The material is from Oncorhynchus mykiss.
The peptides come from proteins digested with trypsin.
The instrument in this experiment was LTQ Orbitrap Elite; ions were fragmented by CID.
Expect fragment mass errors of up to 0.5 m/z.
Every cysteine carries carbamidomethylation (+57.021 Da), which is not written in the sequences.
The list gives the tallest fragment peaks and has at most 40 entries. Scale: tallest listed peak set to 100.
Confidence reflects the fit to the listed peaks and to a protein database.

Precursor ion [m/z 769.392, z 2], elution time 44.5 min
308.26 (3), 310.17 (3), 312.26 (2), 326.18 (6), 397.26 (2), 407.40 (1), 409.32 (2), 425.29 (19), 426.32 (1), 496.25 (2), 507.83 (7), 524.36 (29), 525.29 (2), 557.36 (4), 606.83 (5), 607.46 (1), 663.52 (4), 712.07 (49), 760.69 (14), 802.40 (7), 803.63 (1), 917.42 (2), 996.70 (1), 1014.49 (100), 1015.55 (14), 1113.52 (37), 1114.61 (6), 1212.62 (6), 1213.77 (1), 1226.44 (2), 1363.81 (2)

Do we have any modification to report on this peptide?
Modifications to report: none.

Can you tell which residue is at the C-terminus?
R, arginine.

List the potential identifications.
DPIVVPDNNYVHR
Estimated probability: 99%
Alternative assignments: -

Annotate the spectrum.
* 308.26 = b3-18
* 312.26 = y2
* 326.18 = b3
* 397.26 = a4
* 425.29 = b4
* 426.32 = b4 13C
* 507.83 = y8(2+)
* 524.36 = b5
* 525.29 = b5 13C
* 606.83 = y10(2+)
* 663.52 = y11(2+)
* 712.07 = y12(2+)
* 760.69 = precursor-18(2+)
* 802.40 = y6
* 1014.49 = y8
* 1015.55 = y8 13C
* 1113.52 = y9
* 1114.61 = y9 13C
* 1212.62 = y10
* 1213.77 = y10 13C

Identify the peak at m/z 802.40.
Ion: y6. m/z: 802.40. Corresponds to the last 6 residues (NNYVHR), charge 1+.